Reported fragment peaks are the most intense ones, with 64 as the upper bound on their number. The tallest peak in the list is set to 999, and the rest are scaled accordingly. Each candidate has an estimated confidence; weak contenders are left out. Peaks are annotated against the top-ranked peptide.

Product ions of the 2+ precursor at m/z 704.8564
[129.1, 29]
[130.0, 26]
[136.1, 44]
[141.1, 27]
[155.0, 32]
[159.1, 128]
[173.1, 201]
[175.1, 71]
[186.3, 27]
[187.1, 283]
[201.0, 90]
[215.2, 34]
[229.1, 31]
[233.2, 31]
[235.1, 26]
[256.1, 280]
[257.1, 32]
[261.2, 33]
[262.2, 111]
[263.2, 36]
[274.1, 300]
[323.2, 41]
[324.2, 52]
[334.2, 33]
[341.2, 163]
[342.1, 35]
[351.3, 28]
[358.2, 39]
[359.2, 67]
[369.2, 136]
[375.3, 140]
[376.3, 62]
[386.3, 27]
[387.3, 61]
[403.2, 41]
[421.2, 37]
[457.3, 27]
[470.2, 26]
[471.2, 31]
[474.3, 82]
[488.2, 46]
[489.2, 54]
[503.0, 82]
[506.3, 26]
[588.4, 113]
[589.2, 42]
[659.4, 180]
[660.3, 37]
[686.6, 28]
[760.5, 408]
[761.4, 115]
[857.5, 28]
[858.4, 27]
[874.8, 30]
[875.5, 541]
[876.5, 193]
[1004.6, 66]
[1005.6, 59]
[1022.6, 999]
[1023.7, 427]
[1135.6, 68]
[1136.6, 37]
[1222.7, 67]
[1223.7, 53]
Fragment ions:
y1	175.1
y2	262.2
y3	375.3
y4	474.3
y5	588.4
y6	659.4
y7	760.5
y8	875.5
y9	1022.6
y10	1135.6
y11	1222.7
b2	187.1
b3	274.1
b4	387.3
y3-NH3	358.2
y4-NH3	457.3
y8-H2O	857.5
y9-H2O	1004.6
y9-H2O++	503.0
b3-H2O	256.1
b4-H2O	369.2
a2	159.1
a4	359.2
a5	506.3
y5 iso1	589.2
y6 iso1	660.3
y7 iso1	761.4
y8 iso1	876.5
y9 iso1	1023.7
y10 iso1	1136.6
y11 iso1	1223.7
Top candidate: GESIFDTANVLSR (99%)
PTMs: none
Elemental formula: C60H97N17O22
Error: -0.8 ppm
Matched intensity: 77%
Bond coverage: 11 of 12
Protein: Ornithine carbamoyltransferase (Ccel_2915, B8I8A9)
Protein's organism: Ruminiclostridium cellulolyticum
Order not fixed by the main ion series: G1-E2

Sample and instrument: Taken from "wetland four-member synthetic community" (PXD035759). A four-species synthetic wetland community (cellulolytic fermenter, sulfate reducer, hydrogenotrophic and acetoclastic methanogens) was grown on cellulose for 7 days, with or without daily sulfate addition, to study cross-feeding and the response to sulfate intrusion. The sample: organism: Ruminiclostridium cellulolyticum + Desulfovibrio vulgaris + Methanospirillum hungatei + Methanosaeta concilii; strain: H10 + Hildenborough + JF-1 + GP6; material: cells (quad-culture cell pellet); medium: modified VM medium with 10 g/L cellulose. The digestion used trypsin. MS/MS on LTQ Orbitrap Elite, fragmentation by HCD. Expect fragment mass errors of up to 0.5 m/z.